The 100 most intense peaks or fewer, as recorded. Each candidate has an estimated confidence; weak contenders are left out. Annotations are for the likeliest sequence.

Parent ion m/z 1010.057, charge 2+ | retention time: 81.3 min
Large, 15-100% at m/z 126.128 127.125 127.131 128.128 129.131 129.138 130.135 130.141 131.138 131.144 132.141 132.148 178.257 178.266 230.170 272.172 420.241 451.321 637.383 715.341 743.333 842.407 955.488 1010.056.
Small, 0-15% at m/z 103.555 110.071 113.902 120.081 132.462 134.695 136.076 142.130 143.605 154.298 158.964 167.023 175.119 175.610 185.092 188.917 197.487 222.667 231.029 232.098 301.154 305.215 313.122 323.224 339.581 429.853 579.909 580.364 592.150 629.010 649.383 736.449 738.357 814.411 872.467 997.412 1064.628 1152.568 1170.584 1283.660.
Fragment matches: 130.14 is reporter ion | 131.14 is reporter ion | 132.14 is reporter ion | 132.15 is reporter ion | 131.14 is reporter ion | 129.13 is reporter ion | 130.14 is reporter ion | 126.13 is reporter ion | 127.13 is reporter ion | 129.14 is reporter ion | 128.13 is reporter ion | 127.13 is reporter ion | 637.38 is y3 | 842.41 is b4 | 1010.06 is p++ | 451.32 is y1 | 955.49 is b5 | 743.33 is b3 | 715.34 is a3 | 420.24 is b1 | 1064.63 is y7 | 1152.57 is b7-H2O | 814.41 is a4 | 1170.58 is b7 | 136.08 is imm Y | 736.45 is y4 | 305.22 is cleaved tag | 1283.66 is b8 | 580.36 is y2
Candidate peptides:
#1 [+304.2071]-DC[+57.0215]YVLSQLVGEK[+304.2071] | 99%
Modifications: a TMTpro tag on the N-terminus, carbamidomethylation on C2 and a TMTpro tag on K12
Formula: C77[13C]14H149N17[15N]4O27S
Calculated monoisotopic mass: 2018.1004 Da
Explained intensity: 73%
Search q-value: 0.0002
From protein: Arsenite methyltransferase (As3mt, Q91WU5)
Residues: 85-96
Organism: Mus musculus
Precursor neutral mass: 2018.099 Da

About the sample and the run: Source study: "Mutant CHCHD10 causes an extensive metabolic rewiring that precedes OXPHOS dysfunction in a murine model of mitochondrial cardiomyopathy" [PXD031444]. organism=Mus musculus. Conditions of this sample: material: heart. Enzyme used for proteolysis: trypsin. The mass spectrometer used was Orbitrap Fusion Lumos, with HCD as the fragmentation method.